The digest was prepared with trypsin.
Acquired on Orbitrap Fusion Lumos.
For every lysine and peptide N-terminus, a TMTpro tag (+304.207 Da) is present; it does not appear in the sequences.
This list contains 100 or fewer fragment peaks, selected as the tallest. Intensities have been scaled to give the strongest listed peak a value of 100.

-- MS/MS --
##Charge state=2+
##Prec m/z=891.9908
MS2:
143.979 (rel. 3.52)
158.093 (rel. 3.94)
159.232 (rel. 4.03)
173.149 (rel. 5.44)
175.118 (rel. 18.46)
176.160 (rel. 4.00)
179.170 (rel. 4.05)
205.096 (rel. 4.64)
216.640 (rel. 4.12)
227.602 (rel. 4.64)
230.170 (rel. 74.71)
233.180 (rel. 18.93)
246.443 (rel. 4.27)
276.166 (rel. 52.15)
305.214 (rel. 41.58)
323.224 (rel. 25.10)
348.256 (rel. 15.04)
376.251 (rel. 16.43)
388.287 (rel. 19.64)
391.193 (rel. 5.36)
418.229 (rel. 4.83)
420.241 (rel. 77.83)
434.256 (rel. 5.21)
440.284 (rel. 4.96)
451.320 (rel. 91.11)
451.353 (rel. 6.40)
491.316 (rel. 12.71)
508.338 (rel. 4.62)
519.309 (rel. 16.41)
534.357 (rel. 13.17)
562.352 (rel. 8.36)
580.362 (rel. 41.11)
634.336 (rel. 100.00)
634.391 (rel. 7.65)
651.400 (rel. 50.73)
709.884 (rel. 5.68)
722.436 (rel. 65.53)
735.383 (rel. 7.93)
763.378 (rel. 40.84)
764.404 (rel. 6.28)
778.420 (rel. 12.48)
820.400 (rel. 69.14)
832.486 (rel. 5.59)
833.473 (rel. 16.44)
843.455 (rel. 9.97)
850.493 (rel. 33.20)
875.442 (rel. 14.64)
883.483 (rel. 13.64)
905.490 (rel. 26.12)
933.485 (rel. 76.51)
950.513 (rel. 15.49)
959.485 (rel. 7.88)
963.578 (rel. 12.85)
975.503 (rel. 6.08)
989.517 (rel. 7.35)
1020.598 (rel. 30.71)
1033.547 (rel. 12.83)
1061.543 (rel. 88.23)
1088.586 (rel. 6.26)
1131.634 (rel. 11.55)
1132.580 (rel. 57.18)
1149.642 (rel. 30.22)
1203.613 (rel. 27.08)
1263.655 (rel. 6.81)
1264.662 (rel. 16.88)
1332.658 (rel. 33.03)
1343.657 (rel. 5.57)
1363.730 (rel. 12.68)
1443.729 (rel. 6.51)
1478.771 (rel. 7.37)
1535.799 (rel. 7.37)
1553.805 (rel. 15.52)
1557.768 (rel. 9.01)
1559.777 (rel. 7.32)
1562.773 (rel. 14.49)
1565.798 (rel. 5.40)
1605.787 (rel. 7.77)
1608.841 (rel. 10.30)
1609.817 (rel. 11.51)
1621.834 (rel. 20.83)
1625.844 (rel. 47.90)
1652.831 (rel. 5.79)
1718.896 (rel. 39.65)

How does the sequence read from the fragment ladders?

The precursor ion at m/z 891.9908 carries charge 2+, so its neutral mass is 1781.967 Da.

Reading the y ions from the C-terminus, with water plus a proton (19.018) as the start:
y1 451.320: +432.302 = K(+304.21)
y2 580.362: +129.042 = E
y3 651.400: +71.038 = A
y4 722.436: +71.036 = A
y5 850.493: +128.057 = Q
y6 963.578: +113.085 = L/I
y7 1020.598: +57.020 = G
y8 1149.642: +129.044 = E
y9 1264.662: +115.020 = D
y10 1363.730: +99.068 = V
Step from the last y ion to MH+: 419.24 = D with the terminal +304.21

b series read N-terminus first; origin at a proton (1.007):
b1 420.241: +419.234 = D with the terminal +304.21
b2 519.309: +99.068 = V
b3 634.336: +115.027 = D
b4 763.378: +129.042 = E
b5 820.400: +57.022 = G
b6 933.485: +113.085 = L/I
b7 1061.543: +128.058 = Q
b8 1132.580: +71.037 = A
b9 1203.613: +71.033 = A
b10 1332.658: +129.045 = E
From the final b ion to the full peptide (MH+, water subtracted): 432.31 = K(+304.21)

For the matched peptide, DVDEGLQAAEK, the calculated mass is 1781.966 Da. The steps do not tell L from I, so the letters chosen there are not shown by the ladders.

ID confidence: confident
Peak labels: b3 634.336 | y1 451.320 | b7 1061.543 | b1 420.241 | b6 933.485 | b5 820.400 | y4 722.436 | b8 1132.580 | y3 651.400 | intact tag 305.214 | y2 580.362 | b4 763.378 | y5 850.493 | b10 1332.658 | y7 1020.598 | y8 1149.642 | b9 1203.613 | a6 905.490 | y9 1264.662 | y5-NH3 833.473 | b2 519.309 | prec-NH3 2+ 883.483 | y6 963.578 | a7 1033.547 | a2 491.316 | y10 1363.730 | y8-H2O 1131.634 | y2-H2O 562.352 | a4 735.383 | y5-H2O 832.486